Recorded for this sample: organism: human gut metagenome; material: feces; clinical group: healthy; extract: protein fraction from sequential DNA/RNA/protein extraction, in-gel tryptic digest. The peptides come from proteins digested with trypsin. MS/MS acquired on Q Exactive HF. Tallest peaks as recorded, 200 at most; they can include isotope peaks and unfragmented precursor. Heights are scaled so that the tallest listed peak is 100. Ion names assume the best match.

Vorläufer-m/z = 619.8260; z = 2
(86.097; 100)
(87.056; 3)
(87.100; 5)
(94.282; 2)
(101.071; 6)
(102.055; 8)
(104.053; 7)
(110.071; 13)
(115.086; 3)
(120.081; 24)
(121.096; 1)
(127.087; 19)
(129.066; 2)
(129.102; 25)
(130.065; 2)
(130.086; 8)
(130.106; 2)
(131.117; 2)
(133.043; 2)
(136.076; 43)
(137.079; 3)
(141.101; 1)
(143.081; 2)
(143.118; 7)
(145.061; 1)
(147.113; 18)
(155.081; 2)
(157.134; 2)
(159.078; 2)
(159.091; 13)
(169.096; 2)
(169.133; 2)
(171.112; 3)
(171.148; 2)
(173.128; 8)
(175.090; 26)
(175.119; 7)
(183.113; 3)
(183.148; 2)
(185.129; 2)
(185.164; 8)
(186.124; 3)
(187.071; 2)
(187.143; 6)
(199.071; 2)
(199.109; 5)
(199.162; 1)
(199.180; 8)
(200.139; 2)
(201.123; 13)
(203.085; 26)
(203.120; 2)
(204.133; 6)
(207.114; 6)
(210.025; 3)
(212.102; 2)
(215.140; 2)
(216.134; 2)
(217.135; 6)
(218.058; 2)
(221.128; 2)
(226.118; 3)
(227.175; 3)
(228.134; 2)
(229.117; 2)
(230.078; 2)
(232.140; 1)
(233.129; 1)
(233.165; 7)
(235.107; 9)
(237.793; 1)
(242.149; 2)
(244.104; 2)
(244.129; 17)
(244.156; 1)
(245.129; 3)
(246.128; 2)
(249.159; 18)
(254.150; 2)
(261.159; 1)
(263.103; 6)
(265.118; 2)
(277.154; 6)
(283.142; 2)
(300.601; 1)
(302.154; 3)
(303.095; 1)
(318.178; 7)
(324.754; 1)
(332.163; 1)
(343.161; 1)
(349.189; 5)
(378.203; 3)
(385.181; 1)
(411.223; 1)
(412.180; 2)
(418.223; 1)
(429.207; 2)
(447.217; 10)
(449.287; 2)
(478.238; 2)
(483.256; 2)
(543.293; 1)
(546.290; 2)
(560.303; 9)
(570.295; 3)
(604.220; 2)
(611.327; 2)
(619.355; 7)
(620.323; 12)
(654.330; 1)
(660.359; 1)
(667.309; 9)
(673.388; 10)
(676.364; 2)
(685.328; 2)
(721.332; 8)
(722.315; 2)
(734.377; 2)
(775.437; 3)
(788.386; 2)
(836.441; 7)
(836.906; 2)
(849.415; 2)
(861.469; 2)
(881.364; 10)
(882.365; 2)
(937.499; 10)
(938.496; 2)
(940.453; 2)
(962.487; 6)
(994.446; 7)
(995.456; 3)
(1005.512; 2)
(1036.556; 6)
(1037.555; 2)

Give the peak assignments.
147.113  y1
204.133  y2
318.178  y3
447.217  y4
560.303  y5
673.388  y6
836.441  y7
937.499  y8
1036.556  y9
203.085  b2
302.154  b3
129.102  y1-H2O
130.086  y1-NH3
186.124  y2-H2O
429.207  y4-H2O
175.090  a2
173.128  internal VT-CO
183.113  internal VT-H2O
199.180  internal LL-CO
201.123  internal VT
227.175  internal LL
249.159  internal YL-CO
265.118  internal TY
277.154  internal YL
332.163  internal MVT
378.203  internal TYL
86.097  imm L/I
87.056  imm N
102.055  imm E
104.053  imm M
136.076  imm Y
87.100  imm L/I 13C
130.106  y1-H2O 13C
137.079  imm Y 13C
938.496  y8 13C
1037.555  y9 13C

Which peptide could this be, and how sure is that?
AMVTYLLENGK, probability 0.99

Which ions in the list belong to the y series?
y1, y2, y3, y4, y5, y6, y7, y8 and y9.

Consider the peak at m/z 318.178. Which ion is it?
The ion y3 gives the peak at m/z 318.178; it corresponds to the last 3 residues (NGK), charge 1+.

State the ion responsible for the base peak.
The ion imm L/I accounts for m/z 86.097: the immonium ion of leucine or isoleucine.

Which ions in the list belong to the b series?
b2 and b3.